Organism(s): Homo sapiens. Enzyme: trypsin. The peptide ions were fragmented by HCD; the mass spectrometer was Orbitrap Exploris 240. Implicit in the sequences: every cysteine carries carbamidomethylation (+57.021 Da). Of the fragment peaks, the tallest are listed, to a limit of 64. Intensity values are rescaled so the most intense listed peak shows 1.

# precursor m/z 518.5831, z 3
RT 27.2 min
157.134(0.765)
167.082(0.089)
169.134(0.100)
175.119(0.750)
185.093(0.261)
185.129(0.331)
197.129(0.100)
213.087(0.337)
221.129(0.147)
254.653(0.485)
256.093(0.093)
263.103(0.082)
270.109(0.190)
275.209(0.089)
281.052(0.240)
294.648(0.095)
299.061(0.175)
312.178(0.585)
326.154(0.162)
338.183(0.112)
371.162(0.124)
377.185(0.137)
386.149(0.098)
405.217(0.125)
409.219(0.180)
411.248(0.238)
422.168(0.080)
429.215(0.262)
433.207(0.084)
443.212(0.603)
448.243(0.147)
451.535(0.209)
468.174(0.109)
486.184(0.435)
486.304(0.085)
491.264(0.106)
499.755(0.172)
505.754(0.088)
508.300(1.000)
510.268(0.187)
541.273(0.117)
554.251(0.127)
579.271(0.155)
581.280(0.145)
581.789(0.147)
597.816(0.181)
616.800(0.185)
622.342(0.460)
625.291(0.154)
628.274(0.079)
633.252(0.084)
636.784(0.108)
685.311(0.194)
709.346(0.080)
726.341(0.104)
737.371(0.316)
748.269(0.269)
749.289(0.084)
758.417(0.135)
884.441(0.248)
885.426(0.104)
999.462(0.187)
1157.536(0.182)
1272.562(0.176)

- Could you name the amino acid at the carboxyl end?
  R (arginine).

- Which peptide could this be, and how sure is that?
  {"LAPDGTDFDNPVHR": "confident"}

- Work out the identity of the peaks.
  157.134,a2
169.134,int PV-CO
175.119,y1
185.093,int PD-CO
185.129,b2
197.129,int PV
213.087,int PD
254.653,y4++
263.103,int DF
270.109,int PDG
312.178,y2
411.248,y3
486.184,int PDGTD
508.300,y4
579.271,y10++
622.342,y5
628.274,y11-NH3++
633.252,int PDGTDF
636.784,y11++
685.311,y12++
737.371,y6
884.441,y7
999.462,y8
1157.536,y10
1272.562,y11

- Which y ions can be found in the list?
  y1, y2, y3, y4, y5, y6, y7, y8, y10, y11 and y12.

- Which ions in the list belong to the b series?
  b2.

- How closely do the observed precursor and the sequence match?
  We calculate m/z 518.5829, so the error is +0.3 ppm.

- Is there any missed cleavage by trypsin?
  Count: 0.